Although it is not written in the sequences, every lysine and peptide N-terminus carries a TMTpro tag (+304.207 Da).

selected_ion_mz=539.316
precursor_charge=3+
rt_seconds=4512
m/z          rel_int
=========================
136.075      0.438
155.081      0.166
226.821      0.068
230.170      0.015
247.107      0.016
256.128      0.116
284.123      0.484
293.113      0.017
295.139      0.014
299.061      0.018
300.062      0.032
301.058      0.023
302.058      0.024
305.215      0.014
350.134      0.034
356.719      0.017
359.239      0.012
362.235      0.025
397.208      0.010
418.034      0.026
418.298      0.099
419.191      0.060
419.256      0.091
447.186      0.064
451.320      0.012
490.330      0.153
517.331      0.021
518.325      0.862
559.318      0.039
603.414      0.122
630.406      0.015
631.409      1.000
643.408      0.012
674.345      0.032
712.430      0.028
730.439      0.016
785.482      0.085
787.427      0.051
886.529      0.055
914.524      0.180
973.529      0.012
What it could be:
- LPQSVLDAEIAR, 0.90
Modifications: only the fixed ones
Monoisotopic mass: 1614.9266 Da
Explained intensity: 7%
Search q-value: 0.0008
Order not fixed by the main ion series: P2-Q3, A8-E9, I10-R12
Marked peaks: 305.215 intact tag | 359.239 y3 | 418.298 b1 | 559.318 y5 | 643.408 b3 | 674.345 y6 | 712.430 b4-H2O | 730.439 b4 | 787.427 y7 | 973.529 y9

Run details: The sample was digested using trypsin. The mass spectrometer was Orbitrap Fusion Lumos.